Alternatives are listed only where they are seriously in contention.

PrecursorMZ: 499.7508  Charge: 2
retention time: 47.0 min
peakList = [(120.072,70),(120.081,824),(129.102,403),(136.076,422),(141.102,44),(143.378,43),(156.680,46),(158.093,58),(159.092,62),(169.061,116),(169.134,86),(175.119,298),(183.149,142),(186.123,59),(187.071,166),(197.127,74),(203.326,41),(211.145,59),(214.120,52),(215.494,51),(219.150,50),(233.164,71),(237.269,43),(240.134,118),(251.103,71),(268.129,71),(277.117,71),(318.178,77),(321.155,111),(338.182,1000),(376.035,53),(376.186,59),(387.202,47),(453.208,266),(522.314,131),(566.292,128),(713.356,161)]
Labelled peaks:
- 338.182: y(2)
- 120.081: immonium F
- 136.076: immonium Y
- 175.119: y(1)
- 453.208: y(3)
- 187.071: b(2)
- 713.356: y(5)
- 566.292: y(4)
- 169.061: b(2)-H2O
- 321.155: y(2)-NH3
- 268.129: b(3)-H2O
- 376.186: int FID
- 158.093: y(1)-NH3
Best hit: EGVFIDYR
Match confidence: 0.99
Modifications: none
Molecular formula: C46H67N11O14
Share of listed intensity explained: 65%
Bonds covered: 6 of 7

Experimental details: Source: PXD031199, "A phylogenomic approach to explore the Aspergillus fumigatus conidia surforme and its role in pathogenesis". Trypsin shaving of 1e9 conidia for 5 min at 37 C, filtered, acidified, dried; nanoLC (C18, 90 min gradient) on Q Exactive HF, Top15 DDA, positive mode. Cleaved with trypsin. Data acquired on Q Exactive HF.